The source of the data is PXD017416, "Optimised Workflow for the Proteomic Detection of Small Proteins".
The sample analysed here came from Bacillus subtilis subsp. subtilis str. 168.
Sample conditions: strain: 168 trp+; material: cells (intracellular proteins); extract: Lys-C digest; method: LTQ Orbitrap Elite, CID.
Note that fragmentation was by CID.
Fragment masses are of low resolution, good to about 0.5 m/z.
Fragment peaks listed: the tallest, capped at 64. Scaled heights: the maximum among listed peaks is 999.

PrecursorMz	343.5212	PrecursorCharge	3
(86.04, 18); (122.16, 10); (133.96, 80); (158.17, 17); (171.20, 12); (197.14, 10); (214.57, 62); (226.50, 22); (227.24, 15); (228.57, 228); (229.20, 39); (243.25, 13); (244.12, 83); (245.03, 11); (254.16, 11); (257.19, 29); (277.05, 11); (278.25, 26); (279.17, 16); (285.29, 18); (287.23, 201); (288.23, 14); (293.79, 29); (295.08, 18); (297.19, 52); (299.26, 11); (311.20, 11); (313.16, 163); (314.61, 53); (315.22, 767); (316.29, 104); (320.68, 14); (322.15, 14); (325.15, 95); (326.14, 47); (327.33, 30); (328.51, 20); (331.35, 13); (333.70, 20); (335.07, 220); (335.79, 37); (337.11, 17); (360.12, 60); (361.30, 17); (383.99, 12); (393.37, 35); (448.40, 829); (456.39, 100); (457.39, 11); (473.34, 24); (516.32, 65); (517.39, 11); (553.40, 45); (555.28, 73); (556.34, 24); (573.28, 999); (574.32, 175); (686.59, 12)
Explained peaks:
* 133.96 = y1
* 228.57 = b4^2+
* 244.12 = b2
* 257.19 = b5^2+
* 278.25 = y5-18^2+
* 287.23 = y5^2+
* 315.22 = a3
* 325.15 = b3-18
* 360.12 = y3
* 361.30 = y3 iso1
* 393.37 = y7^2+
* 448.40 = b8^2+
* 456.39 = b4
* 457.39 = b4 iso1
* 516.32 = y4
* 517.39 = y4 iso1
* 555.28 = y5-18
* 556.34 = y5-18 iso1
* 573.28 = y5
* 574.32 = y5 iso1
Likeliest peptide: RSVIGRPED
Confidence: high, 99%
Molecular formula: C42H73N15O15 | Calculated monoisotopic mass: 1027.5411 Da | Share of listed intensity explained: 76% | Bonds covered: 5 of 8 | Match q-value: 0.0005 | Taxon: Bacillus subtilis | Measured neutral mass: 1027.542 Da | Stretches of unproven order: R1-S2, V3-I4, P7-E8